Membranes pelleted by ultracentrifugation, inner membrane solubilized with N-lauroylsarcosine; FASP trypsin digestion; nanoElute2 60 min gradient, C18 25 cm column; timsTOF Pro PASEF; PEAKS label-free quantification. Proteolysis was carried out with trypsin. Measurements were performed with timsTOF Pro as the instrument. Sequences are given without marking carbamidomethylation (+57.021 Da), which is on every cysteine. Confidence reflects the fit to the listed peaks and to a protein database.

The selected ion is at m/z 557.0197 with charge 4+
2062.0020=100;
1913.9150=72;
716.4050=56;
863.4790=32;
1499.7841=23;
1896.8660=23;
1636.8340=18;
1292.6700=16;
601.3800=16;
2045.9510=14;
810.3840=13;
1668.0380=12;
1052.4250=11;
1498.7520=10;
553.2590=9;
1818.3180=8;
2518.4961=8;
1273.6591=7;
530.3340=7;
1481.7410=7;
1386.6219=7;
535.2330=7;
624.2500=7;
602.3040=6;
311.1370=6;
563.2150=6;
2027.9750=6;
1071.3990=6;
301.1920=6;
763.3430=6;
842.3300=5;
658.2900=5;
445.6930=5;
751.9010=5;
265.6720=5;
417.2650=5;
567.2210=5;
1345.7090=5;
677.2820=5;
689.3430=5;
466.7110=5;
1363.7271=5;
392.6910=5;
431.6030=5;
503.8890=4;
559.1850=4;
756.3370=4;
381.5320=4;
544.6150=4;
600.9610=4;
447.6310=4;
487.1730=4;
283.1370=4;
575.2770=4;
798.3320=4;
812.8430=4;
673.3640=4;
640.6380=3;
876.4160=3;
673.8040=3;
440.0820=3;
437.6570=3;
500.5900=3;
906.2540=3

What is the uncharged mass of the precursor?
By the relation M = (m/z − 1.00728) × 4, M is 2224.050 Da.

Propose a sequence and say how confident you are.
YFDYHHAANDKFDAINKR (confidence 99%)

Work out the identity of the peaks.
[(265.6720, "y4²⁺"), (301.1920, "y5²⁺"), (311.1370, "b2"), (417.2650, "y3"), (500.5900, "y13³⁺"), (503.8890, "b12³⁺"), (530.3340, "y4"), (601.3800, "y5"), (602.3040, "y10-NH3²⁺"), (716.4050, "y6"), (812.8430, "b13²⁺"), (863.4790, "y7"), (1273.6591, "y11-H2O"), (1345.7090, "y12-NH3"), (1481.7410, "y13-H2O"), (1499.7841, "y13"), (1636.8340, "y14"), (2062.0020, "y17")]

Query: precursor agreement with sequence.
Since the calculated m/z is 557.0185, the error works out to +2.1 ppm.

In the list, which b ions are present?
b2, b12 and b13.